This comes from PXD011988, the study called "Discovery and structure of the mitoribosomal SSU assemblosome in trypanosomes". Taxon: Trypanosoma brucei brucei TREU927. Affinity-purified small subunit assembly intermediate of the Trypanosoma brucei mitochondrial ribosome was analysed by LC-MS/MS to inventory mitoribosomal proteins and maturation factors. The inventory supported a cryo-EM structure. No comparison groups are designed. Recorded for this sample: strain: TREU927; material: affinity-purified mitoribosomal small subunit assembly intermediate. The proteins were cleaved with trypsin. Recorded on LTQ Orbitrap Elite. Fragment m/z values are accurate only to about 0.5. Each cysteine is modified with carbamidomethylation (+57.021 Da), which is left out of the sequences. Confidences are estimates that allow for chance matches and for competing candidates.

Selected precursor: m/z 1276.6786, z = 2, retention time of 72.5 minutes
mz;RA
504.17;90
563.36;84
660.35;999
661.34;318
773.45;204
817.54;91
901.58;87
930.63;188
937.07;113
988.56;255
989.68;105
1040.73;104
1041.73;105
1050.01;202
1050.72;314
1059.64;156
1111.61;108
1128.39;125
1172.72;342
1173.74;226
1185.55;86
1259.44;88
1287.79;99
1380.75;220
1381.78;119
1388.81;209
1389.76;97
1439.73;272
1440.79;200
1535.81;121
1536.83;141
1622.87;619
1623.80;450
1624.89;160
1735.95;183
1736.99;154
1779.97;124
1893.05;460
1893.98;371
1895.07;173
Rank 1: ALIGVPEHISFTDLASQLPPSFGR
Certainty: near certain
Chemical formula: C117H182N30O34
Calculated mass: 2551.3435 Da
Mass error: -0.3 ppm
Backbone bonds with an ion: 15 of 23
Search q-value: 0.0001
Protein match: Ribosomal protein L30 ferredoxin-like fold domain-containing protein (Tb09.211.0230, Q38ED8)
Protein positions: 128-151
Species: Trypanosoma brucei
Order taken from the database: A1-I3, G4-V5, P6-E7, P20-R24
Matched peaks:
563.36 → y5
660.35 → y6
661.34 → y6 13C
773.45 → y7
817.54 → b8
901.58 → y8
930.63 → b9
937.07 → y17(2+)
988.56 → y9
989.68 → y9 13C
1050.01 → y19(2+)
1059.64 → y10
1128.39 → y21(2+)
1172.72 → y11
1173.74 → y11 13C
1287.79 → y12
1380.75 → b13
1381.78 → b13 13C
1388.81 → y13
1389.76 → y13 13C
1535.81 → y14
1622.87 → y15
1623.80 → y15 13C
1735.95 → y16
1736.99 → y16 13C
1779.97 → b17
1893.05 → b18
1893.98 → b18 13C